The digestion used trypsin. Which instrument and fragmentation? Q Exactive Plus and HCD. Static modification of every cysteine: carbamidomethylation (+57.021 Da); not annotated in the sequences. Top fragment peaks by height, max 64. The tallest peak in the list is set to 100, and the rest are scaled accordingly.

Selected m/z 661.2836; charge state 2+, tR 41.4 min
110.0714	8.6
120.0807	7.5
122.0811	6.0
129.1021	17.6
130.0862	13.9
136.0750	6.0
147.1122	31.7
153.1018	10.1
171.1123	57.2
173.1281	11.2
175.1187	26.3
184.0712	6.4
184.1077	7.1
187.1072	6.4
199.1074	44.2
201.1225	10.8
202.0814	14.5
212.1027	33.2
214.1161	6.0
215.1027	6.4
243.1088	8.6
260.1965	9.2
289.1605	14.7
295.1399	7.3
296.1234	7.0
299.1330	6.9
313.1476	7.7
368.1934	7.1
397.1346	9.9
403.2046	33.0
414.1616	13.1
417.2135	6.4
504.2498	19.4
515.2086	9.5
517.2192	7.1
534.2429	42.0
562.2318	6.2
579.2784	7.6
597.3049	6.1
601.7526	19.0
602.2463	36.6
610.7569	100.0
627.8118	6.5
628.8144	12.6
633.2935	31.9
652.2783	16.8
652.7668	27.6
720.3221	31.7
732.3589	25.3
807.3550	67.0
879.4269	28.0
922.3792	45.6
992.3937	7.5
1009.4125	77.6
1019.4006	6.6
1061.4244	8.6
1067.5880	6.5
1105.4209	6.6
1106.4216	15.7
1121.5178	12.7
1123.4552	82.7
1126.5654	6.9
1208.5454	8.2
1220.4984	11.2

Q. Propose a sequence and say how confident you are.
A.
1. TPNSDSWMNNR | secure, 99%

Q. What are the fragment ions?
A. 610.76 [y10++]; 1123.46 [y9]; 1009.41 [y8]; 807.36 [y6]; 171.11 [a2]; 922.38 [y7]; 199.11 [b2]; 534.24 [y4]; 602.25 [b6]; 212.10 [int(PN)]; 403.20 [y3]; 720.32 [y5]; 652.77 [p-NH3++]; 175.12 [y1]; 601.75 [y10-H2O++]; 652.28 [p-H2O++]; 1106.42 [y9-NH3]; 289.16 [y2]; 202.08 [int(NS)]; 414.16 [int(PNSD)]; 1220.50 [y10]; 515.21 [b5]; 313.15 [b3]; 992.39 [y8-NH3]; 295.14 [b3-H2O]; 517.22 [y4-NH3]; 184.11 [int(PN-CO)]; 296.12 [b3-NH3]; 299.13 [int(PNS)]; 184.07 [int(NS-H2O)]; 562.23 [y9++]
Another precursor seems to contribute: LSGGQFVESQNR (2+, m/z 661.33): 201.12 [b2]; 504.25 [y4]; 633.29 [y5]; 732.36 [y6]; 879.43 [y7]